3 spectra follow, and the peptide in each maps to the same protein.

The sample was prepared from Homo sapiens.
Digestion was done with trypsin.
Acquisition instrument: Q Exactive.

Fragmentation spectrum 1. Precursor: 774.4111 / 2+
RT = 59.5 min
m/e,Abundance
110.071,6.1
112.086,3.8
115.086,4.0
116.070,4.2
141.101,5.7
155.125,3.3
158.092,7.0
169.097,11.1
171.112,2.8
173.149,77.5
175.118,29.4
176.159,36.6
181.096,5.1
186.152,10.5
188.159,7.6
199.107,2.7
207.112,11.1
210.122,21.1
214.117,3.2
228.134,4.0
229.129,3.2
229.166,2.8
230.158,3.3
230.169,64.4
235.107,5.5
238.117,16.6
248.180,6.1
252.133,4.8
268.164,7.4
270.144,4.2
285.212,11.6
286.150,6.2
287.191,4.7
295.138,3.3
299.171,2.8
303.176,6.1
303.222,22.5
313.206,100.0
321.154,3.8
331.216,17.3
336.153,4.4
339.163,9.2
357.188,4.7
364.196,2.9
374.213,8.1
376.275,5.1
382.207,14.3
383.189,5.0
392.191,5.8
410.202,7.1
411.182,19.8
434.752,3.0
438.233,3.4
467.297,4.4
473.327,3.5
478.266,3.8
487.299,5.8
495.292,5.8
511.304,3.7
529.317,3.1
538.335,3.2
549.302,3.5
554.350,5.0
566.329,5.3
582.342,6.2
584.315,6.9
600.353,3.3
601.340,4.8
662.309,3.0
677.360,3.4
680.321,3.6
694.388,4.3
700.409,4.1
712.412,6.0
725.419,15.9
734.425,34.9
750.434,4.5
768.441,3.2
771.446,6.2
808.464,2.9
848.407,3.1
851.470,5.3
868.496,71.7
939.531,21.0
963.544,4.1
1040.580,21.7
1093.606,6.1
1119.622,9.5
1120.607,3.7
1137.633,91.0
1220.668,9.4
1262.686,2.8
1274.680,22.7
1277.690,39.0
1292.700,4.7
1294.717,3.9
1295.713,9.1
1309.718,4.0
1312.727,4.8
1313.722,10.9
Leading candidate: [+229.1629]-T[+79.9663]PTAPAVNLAGAR [99%]
Labelled peaks:
  112.09 imm. R-NH3
  158.09 y1-NH3
  175.12 y1
  229.13 y2-NH3
  230.17 intact tag
  252.13 internal PTA-H2O
  268.16 internal PAV
  270.14 internal PTA
  286.15 y3-NH3
  299.17 internal NLA
  303.18 y3
  357.19 y4-NH3
  374.21 y4
  382.21 internal PAVN
  383.19 a1
  411.18 b1
  434.75 y9++
  438.23 internal PTAPA
  487.30 y5
  495.29 internal PAVNL
  511.30 b3-H3PO4
  566.33 internal PAVNLA
  582.34 b4-H3PO4
  584.32 y6-NH3
  601.34 y6
  662.31 b4-H2O
  680.32 b4
  700.41 y7
  725.42 parent-H3PO4++
  750.43 b6-H3PO4
  771.45 y8
  848.41 b6
  851.47 y9-NH3
  868.50 y9
  939.53 y10
  963.54 b8-H3PO4
  1040.58 y11
  1119.62 y12-H2O
  1120.61 y12-NH3
  1137.63 y12

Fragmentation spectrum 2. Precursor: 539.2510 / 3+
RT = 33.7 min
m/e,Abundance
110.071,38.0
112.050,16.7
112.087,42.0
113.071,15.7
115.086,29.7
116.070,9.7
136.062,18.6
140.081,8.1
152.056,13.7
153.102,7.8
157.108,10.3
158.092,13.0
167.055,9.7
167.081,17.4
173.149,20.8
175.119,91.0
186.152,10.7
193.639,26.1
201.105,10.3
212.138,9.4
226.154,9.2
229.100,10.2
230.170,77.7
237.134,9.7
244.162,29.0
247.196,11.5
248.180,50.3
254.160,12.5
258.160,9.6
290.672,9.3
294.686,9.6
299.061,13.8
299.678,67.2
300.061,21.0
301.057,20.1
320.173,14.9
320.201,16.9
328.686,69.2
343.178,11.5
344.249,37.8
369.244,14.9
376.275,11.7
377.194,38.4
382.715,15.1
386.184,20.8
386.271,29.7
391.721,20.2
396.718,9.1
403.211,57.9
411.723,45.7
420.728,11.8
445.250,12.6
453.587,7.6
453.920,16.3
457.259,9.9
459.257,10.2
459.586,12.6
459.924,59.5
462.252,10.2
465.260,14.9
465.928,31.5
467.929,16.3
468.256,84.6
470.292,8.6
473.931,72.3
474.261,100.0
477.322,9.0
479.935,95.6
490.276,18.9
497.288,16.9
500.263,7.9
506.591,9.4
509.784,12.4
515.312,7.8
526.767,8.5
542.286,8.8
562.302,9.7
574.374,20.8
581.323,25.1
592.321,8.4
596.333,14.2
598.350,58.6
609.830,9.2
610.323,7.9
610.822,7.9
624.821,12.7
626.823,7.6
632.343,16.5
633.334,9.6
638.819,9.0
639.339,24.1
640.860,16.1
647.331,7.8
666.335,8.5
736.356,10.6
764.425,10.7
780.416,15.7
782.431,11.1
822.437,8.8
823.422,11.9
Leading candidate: [+229.1629]-RET[+79.9663]PS[+79.9663]PRPMR [99%]
Labelled peaks:
  112.09 imm. R-NH3
  157.11 y1-H2O
  158.09 y1-NH3
  175.12 y1
  193.64 b1++
  230.17 intact tag
  258.16 b2++
  299.68 b3-H3PO4++
  320.17 y5-NH3++
  328.69 y5++
  386.18 y3-NH3
  386.27 b1
  403.21 y3
  411.72 y7-H3PO4++
  506.59 parent-H3PO4+++
  515.31 b2
  542.29 y4-NH3
  598.35 b3-H3PO4
  639.34 y5-NH3
  822.44 y7-H3PO4

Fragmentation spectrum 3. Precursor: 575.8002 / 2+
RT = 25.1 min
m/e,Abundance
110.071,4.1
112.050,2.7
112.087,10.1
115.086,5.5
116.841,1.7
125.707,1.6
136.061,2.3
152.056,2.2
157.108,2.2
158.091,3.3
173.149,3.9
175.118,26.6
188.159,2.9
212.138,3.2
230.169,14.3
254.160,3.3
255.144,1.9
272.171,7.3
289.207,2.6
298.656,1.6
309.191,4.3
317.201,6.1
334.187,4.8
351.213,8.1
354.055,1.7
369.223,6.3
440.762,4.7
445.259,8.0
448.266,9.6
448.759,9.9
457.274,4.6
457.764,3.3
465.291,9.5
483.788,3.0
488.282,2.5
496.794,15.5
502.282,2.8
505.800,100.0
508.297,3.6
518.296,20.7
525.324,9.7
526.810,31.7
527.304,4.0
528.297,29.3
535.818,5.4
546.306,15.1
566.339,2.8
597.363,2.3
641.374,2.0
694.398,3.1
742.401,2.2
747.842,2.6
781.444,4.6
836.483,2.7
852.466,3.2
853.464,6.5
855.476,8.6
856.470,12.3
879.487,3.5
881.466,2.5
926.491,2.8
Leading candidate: [+229.1629]-SQT[+79.9663]PPRR [85%]; alternatively [+229.1629]-SQT[+79.9663]PRPR [10%]
Labelled peaks (top candidate):
  112.09 imm. R-NH3
  157.11 y1-H2O
  158.09 y1-NH3
  175.12 y1
  230.17 intact tag
  289.21 a1
  317.20 b1
  351.21 internal PPR
  445.26 b2
  508.30 y4-NH3
  525.32 y4
  526.81 parent-H3PO4++
  528.30 b3-H3PO4

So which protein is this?
Serine/arginine repetitive matrix protein 2 (SRRM2, Q9UQ35).